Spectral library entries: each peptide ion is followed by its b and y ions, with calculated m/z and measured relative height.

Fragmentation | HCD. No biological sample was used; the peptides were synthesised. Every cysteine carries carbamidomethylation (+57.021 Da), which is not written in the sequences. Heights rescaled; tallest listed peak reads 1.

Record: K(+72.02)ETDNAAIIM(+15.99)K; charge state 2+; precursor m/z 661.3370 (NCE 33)
147.11: 0.665 y(1)+
294.15: 1.000 y(2)+
330.17: 0.889 b(2)+
401.68: 0.081 b(7)++
407.23: 0.954 y(3)+
431.21: 0.321 b(3)+
520.32: 0.280 y(4)+
546.24: 0.117 b(4)+
591.35: 0.278 y(5)+
662.39: 0.156 y(6)+
731.32: 0.153 b(6)+
776.43: 0.314 y(7)+
802.36: 0.099 b(7)+
891.46: 0.240 y(8)+
915.44: 0.108 b(8)+
992.51: 0.858 y(9)+
1121.55: 0.277 y(10)+

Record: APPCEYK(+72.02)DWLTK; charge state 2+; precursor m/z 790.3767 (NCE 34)
147.11: 0.541 y(1)+
169.10: 1.000 b(2)+
248.16: 0.749 y(2)+
266.15: 0.074 b(3)+
361.24: 0.254 y(3)+
547.32: 0.666 y(4)+
662.35: 0.296 y(5)+
717.32: 0.037 b(11)++
862.47: 0.285 y(6)+
1025.53: 0.379 y(7)+
1154.57: 0.375 y(8)+

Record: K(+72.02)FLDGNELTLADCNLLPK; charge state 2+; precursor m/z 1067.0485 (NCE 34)
147.11: 0.310 y(1)+
244.17: 1.000 y(2)+
348.19: 0.648 b(2)+
357.25: 0.199 y(3)+
461.28: 0.480 b(3)+
576.30: 0.175 b(4)+
876.41: 0.119 b(7)+

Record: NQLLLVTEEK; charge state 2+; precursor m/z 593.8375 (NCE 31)
147.11: 0.369 y(1)+
243.11: 1.000 b(2)+
276.16: 0.153 y(2)+
356.19: 0.418 b(3)+
405.20: 0.088 y(3)+
416.24: 0.009 y(7)++
469.28: 0.071 b(4)+
506.25: 0.428 y(4)+
582.36: 0.008 b(5)+
605.31: 0.287 y(5)+
718.40: 0.599 y(6)+
831.48: 0.792 y(7)+
911.52: 0.003 b(8)+
944.57: 0.394 y(8)+

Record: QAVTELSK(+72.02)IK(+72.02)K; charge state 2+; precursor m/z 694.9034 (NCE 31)
147.11: 0.913 y(1)+
200.10: 1.000 b(2)+
299.17: 0.817 b(3)+
347.23: 0.886 y(2)+
430.78: 0.023 y(6)++
521.79: 0.066 b(9)++
529.26: 0.026 b(5)+
545.82: 0.162 y(8)++
660.43: 0.129 y(4)+
747.46: 0.587 y(5)+
860.55: 0.646 y(6)+
929.49: 0.036 b(8)+
989.59: 0.299 y(7)+
1042.58: 0.012 b(9)+
1090.64: 0.565 y(8)+
1189.70: 0.236 y(9)+
1260.74: 0.027 y(10)+

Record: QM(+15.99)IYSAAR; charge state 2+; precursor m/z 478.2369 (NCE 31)
175.12: 0.326 y(1)+
246.16: 0.080 y(2)+
276.10: 0.139 b(2)+
284.15: 0.029 y(5)++
317.19: 0.152 y(3)+
389.19: 0.033 b(3)+
404.23: 0.791 y(4)+
552.25: 0.002 b(4)+
567.29: 1.000 y(5)+
639.28: 0.001 b(5)+
680.37: 0.744 y(6)+
781.35: 0.005 b(7)+
827.41: 0.043 y(7)+

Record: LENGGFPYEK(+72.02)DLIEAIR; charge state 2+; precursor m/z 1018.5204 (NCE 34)
175.12: 0.223 y(1)+
243.13: 0.102 b(2)+
288.20: 0.079 y(2)+
357.18: 0.039 b(3)+
359.24: 0.137 y(3)+
488.28: 0.137 y(4)+
601.37: 0.093 y(5)+
709.88: 0.110 y(11)++
714.45: 0.231 y(6)+
829.48: 0.141 y(7)+
1029.59: 0.155 y(8)+
1158.64: 0.169 y(9)+
1321.70: 0.109 y(10)+
1418.75: 1.000 y(11)+
1565.82: 0.046 y(12)+
1622.84: 0.036 y(13)+
1679.86: 0.040 y(14)+
1793.91: 0.025 y(15)+

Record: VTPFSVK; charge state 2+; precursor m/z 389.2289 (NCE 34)
147.11: 0.810 y(1)+
201.12: 0.047 b(2)+
246.18: 1.000 y(2)+
298.18: 0.217 b(3)+
333.21: 0.044 y(3)+
445.24: 0.882 b(4)+
532.28: 0.068 b(5)+
678.38: 0.029 y(6)+

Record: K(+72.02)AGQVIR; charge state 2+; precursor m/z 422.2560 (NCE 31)
175.12: 0.158 y(1)+
229.12: 0.004 b(4)++
272.16: 0.183 b(2)+
288.20: 0.073 y(2)+
329.18: 0.051 b(3)+
387.27: 0.069 y(3)+
457.24: 0.022 b(4)+
515.33: 0.038 y(4)+
556.31: 0.026 b(5)+
572.35: 1.000 y(5)+
643.39: 0.638 y(6)+
669.39: 0.005 b(6)+

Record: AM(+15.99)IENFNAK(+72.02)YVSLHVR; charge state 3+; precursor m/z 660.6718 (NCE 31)
175.12: 1.000 y(1)+
206.13: 0.009 y(3)++
219.08: 0.638 b(2)+
274.19: 0.160 y(2)+
306.18: 0.022 y(5)++
332.16: 0.183 b(3)+
355.72: 0.019 y(6)++
411.25: 0.201 y(3)+
437.25: 0.028 y(7)++
461.21: 0.040 b(4)+
524.33: 0.098 y(4)+
537.31: 0.079 y(8)++
554.26: 0.082 b(9)++
575.25: 0.112 b(5)+
611.36: 0.478 y(5)+
629.85: 0.029 y(10)++
703.38: 0.133 y(11)++
710.43: 0.385 y(6)+
785.38: 0.123 b(13)++
873.49: 0.530 y(7)+
881.47: 0.026 y(14)++
903.45: 0.133 b(15)++
907.40: 0.068 b(8)+
1073.61: 0.161 y(8)+
1107.51: 0.015 b(9)+
1144.65: 0.009 y(9)+
1258.69: 0.125 y(10)+

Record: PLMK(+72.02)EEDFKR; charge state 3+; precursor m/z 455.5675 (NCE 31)
152.11: 0.035 y(2)++
175.12: 1.000 y(1)+
211.14: 0.475 b(2)+
225.64: 0.624 y(3)++
283.16: 0.039 y(4)++
303.21: 0.359 y(2)+
336.18: 0.164 b(5)++
347.68: 0.040 y(5)++
450.28: 0.284 y(3)+
512.26: 0.467 y(7)++
565.31: 0.588 y(4)+
577.78: 0.562 y(8)++
634.32: 0.535 y(9)++
671.34: 0.165 b(5)+
694.35: 0.356 y(5)+
800.39: 0.039 b(6)+
823.39: 0.508 y(6)+
915.41: 0.034 b(7)+
1023.51: 0.181 y(7)+
1062.48: 0.034 b(8)+